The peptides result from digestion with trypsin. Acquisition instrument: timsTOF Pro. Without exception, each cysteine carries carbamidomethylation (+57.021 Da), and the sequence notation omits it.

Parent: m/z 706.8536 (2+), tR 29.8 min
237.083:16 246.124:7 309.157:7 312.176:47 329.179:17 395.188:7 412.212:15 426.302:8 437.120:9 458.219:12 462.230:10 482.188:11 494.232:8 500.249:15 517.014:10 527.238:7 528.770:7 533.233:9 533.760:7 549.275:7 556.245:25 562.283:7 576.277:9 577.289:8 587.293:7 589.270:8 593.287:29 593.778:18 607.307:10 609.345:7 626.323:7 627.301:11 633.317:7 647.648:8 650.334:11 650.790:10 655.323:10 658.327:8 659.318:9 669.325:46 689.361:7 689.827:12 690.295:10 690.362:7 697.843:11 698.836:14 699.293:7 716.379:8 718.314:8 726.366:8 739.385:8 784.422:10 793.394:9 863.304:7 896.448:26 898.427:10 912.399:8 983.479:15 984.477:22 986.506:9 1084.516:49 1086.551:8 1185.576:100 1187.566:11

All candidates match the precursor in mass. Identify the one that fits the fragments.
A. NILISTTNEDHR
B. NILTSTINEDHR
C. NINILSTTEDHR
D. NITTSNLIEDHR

D - NITTSNLIEDHR. Matches (b and y ions) = 5 for A, 5 for B, 5 for C and 9 for D.

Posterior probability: 0.99
Labelled peaks: y2 at 312.18, y4 at 556.25, y5 at 669.33, y7 at 896.45, y8 at 983.48, y10 at 1185.58, y10^2+ at 593.29, b3 at 329.18, b9 at 986.51, y9-18^2+ at 533.76, b4-18 at 412.21, b7-18 at 726.37, b10-17 at 1084.52, precursor-18^2+ at 697.84